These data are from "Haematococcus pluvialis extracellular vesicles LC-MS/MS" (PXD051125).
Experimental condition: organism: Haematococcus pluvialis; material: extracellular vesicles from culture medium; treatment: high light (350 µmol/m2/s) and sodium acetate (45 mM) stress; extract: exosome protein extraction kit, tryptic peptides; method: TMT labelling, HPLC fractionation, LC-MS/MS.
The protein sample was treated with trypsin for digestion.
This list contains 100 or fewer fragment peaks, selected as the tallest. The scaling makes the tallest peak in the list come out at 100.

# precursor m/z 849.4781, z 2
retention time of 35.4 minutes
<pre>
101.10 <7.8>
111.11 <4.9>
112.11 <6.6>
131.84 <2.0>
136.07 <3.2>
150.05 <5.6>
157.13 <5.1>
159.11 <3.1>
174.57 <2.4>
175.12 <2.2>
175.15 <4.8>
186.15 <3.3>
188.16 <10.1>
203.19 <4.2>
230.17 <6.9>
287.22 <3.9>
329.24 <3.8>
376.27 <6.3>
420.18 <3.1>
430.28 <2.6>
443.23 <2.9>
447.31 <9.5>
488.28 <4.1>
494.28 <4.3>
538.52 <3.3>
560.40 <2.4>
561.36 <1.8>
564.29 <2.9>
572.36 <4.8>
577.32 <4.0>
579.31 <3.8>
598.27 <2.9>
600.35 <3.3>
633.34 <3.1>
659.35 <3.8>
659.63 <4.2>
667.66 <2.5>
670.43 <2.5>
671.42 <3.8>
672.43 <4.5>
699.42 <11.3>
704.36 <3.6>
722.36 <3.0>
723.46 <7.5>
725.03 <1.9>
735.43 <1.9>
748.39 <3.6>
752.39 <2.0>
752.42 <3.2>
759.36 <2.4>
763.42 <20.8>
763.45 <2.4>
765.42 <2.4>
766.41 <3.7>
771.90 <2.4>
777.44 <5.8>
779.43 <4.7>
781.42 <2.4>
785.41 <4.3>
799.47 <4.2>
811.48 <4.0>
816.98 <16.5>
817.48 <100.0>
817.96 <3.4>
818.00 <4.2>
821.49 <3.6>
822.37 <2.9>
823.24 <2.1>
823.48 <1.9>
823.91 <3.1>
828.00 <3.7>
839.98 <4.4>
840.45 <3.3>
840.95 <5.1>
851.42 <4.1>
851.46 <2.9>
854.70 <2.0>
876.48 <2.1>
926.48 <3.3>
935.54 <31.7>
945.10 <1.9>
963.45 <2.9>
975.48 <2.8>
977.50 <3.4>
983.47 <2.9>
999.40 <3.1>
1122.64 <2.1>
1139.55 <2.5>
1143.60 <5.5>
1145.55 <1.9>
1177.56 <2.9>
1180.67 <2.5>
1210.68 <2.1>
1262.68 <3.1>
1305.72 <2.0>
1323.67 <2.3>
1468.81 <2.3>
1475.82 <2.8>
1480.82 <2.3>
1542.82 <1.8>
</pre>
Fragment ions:
376.27  y1 +K[TMT6plex]
447.31  y2 +A
560.40  y3 +I
723.46  y4 +Y
935.54  y6 +PD
329.24  b1 +[TMT6plex]-V
430.28  b2 +T
577.32  b3 +M[Oxidation]
763.42  b5 +SV
1305.72  y10-CH4SO
699.42  b5-CH4SO
817.48  p-CH4SO^2
136.07  immonium Y
230.17  whole tag
ID: [TMT6plex]-VTM[Oxidation]SVPDYIAK[TMT6plex], 0.99
Calculated mass: 1696.9475 Da | Mass error: -3.5 ppm | Intensity explained: 41% | Bond coverage: 8 of 10 | Source protein: Lysine--tRNA ligase (HaLaN_06828, A0A699YQ06) | Specificity: one end was not made by the enzyme | Order taken from the database: S4-V5, P6-D7